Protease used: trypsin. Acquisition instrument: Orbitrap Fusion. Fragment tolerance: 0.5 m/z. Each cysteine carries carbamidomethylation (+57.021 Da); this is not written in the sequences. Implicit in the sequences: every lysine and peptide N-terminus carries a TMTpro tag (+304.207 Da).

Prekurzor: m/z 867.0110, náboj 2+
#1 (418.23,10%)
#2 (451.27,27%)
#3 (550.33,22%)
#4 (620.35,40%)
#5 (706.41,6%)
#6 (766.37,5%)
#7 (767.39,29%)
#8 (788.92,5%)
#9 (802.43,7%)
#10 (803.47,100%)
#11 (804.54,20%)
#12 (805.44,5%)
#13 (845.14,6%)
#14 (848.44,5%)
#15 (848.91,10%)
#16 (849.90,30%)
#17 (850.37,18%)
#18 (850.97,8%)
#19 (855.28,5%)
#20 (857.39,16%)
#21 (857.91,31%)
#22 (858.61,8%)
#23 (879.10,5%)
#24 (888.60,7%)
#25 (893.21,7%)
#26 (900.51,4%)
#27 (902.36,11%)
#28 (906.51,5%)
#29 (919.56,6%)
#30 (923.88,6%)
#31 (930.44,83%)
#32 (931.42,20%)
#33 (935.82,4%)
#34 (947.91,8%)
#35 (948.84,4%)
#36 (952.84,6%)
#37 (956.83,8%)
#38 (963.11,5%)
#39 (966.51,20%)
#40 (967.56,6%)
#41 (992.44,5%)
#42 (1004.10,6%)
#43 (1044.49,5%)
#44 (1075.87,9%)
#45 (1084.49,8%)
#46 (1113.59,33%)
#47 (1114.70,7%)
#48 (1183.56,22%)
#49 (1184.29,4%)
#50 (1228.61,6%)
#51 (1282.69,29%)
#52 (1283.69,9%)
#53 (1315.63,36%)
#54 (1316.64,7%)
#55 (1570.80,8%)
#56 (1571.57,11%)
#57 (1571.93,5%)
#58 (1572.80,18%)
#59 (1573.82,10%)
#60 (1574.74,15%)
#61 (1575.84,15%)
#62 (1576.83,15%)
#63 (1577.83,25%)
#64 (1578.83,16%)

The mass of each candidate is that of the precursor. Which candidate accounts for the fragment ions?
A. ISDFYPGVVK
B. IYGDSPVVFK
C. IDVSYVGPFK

Option A.

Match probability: 99%
Assigned peaks:
803.47 → y5
930.44 → b5
620.35 → b3
1315.63 → y9
1113.59 → y7
857.91 → precursor-H2O 2+
767.39 → b4
1282.69 → b9
451.27 → y1
550.33 → y2
1183.56 → b8
966.51 → y6
931.42 → b5 iso1
804.54 → y5 iso1
418.23 → b1
1283.69 → b9 iso1
1084.49 → b7
1114.70 → y7 iso1
1316.64 → y9 iso1
1228.61 → y8
706.41 → y4
967.56 → y6 iso1